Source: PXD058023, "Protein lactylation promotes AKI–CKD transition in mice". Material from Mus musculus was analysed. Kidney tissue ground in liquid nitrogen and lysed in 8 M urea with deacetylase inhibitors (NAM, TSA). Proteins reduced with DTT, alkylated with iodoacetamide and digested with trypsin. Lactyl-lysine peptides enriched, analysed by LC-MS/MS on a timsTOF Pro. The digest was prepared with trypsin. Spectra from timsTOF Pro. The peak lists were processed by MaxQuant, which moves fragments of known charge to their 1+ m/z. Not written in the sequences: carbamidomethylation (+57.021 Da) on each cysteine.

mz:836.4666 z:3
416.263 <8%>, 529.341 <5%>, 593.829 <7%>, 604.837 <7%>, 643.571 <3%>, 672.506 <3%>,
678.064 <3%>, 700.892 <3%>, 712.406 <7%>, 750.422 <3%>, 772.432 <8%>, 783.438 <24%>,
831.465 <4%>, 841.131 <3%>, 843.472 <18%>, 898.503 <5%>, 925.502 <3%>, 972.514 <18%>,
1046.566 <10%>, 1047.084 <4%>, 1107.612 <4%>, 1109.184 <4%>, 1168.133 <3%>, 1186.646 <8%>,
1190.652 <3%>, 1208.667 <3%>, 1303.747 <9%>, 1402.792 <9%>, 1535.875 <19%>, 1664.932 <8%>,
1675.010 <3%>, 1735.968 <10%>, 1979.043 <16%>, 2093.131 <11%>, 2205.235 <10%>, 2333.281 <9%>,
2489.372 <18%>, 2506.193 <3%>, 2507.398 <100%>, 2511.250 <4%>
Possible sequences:
- REDLVVAPAGVTLK(+86.04)EANEILQR - highly likely
Modifications: hydroxyisobutyrylation on K14
Molecular formula: C109H187N31O36
Calculated monoisotopic mass: 2506.3755 Da
Mass error: +1.0 ppm
Share of listed intensity explained: 81%
Cleavages seen: 14 of 21
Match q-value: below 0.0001
Species: Mus musculus
Peak identities: 416.263 (y3); 529.341 (y4); 593.829 (y9(2+)); 604.837 (b12(2+)); 700.892 (y11(2+)); 712.406 (b6); 750.422 (y12(2+)); 772.432 (y6); 783.438 (b7); 843.472 (y7); 898.503 (y16(2+)); 925.502 (b17(2+)); 972.514 (y8); 1046.566 (b19(2+)); 1107.612 (b11); 1186.646 (y9); 1190.652 (b12-18); 1208.667 (b12); 1303.747 (b13-18); 1535.875 (b14); 1664.932 (b15); 1735.968 (b16); 1979.043 (b18); 2205.235 (b20); 2333.281 (b21); 2507.398 (precursor)